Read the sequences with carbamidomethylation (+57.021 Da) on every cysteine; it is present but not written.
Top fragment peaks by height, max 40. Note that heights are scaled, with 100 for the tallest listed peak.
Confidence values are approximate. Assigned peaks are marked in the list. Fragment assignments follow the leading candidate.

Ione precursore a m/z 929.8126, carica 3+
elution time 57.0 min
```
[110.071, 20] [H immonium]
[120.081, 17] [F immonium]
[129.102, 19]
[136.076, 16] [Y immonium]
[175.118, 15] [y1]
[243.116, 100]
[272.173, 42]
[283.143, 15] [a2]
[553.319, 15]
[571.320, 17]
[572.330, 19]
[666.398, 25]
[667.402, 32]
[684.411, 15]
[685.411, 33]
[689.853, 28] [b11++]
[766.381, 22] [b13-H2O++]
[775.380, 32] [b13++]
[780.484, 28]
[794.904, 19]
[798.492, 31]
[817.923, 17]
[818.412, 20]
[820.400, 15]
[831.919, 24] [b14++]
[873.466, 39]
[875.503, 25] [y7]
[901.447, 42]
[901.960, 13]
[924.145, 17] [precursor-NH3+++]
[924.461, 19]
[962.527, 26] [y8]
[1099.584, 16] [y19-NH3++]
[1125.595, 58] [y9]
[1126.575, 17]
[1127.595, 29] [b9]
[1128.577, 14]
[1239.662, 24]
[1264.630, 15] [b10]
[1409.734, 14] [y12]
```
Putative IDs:
1) FYFDLRTLAHNNGLYSPVYLLDR: 0.90
PTMs: none
Molecular formula: C131H191N33O35
Monoisotopic mass: 2786.4180 Da
Precursor mass error: -0.7 ppm
Matched intensity: 39%
Neutral mass: 2786.416 Da

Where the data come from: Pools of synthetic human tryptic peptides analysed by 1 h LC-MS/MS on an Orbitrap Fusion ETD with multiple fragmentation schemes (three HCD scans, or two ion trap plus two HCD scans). Sample conditions: run type: standard. Fragmentation method: HCD. These are synthetic peptides, not a digest.